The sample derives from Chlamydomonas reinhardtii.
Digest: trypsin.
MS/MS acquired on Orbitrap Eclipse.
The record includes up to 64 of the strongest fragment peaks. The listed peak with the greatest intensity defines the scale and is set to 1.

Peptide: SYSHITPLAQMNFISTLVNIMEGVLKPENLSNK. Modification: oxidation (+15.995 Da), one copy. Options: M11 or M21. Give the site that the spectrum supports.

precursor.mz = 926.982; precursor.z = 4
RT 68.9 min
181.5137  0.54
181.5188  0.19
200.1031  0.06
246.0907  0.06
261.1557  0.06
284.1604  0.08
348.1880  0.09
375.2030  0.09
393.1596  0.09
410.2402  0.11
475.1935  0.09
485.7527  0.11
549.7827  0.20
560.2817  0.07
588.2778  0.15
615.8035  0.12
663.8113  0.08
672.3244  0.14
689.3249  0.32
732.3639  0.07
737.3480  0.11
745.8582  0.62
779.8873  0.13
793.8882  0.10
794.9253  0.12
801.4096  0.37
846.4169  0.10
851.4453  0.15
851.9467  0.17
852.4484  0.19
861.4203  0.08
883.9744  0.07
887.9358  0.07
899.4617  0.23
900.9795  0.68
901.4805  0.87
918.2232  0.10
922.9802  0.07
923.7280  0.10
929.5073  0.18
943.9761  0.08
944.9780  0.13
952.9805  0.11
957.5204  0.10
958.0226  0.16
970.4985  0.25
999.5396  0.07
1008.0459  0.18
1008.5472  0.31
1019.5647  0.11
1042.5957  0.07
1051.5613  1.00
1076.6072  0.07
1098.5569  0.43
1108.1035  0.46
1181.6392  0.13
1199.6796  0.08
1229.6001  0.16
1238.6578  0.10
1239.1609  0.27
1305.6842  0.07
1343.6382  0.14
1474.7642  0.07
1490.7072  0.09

Agreement with b13++ at 745.8582, y16++ at 900.9795 and y19++ at 1051.5613 is found for M21 but not for M11. The site is M21, and the peptide is written SYSHITPLAQMNFISTLVNIM[Oxidation]EGVLKPENLSNK.

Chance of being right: 99%
Ion assignments: 1051.5613 (y19++); 901.4805 (y16++ M+1); 900.9795 (y16++); 745.8582 (b13++); 1108.1035 (y20++); 1098.5569 (b10+); 801.4096 (y7+); 689.3249 (b6+); 1008.5472 (y18++ M+1); 1239.1609 (y22++ M+1); 970.4985 (b9+); 899.4617 (b8+); 549.7827 (b10++); 852.4484 (y15++ M+2); 929.5073 (y8+); 1008.0459 (y18++); 851.9467 (y15++ M+1); 958.0226 (y17++ M+1); 1229.6001 (b11+); 588.2778 (b5+); 851.4453 (y15++); 672.3244 (b12++); 1343.6382 (b12+); 1181.6392 (y21++); 485.7527 (b9++); 952.9805 (b17++); 410.2402 (PLAQ internal); 737.3480 (b13-NH3++); 1019.5647 (y19-CH4SO++); 1238.6578 (y22++); 957.5204 (y17++); 793.8882 (b14-NH3++); 1490.7072 (b13+); 348.1880 (y3+); 375.2030 (NFI internal); 393.1596 (MNF internal); 475.1935 (b4+); 663.8113 (b12-NH3++); 943.9761 (b17-H2O++); 1474.7642 (y13+); 560.2817 (a5+); 1042.5957 (y9+); 999.5396 (y18-NH3++); 200.1031 (AQ internal); 261.1557 (y2+); 246.0907 (MN internal)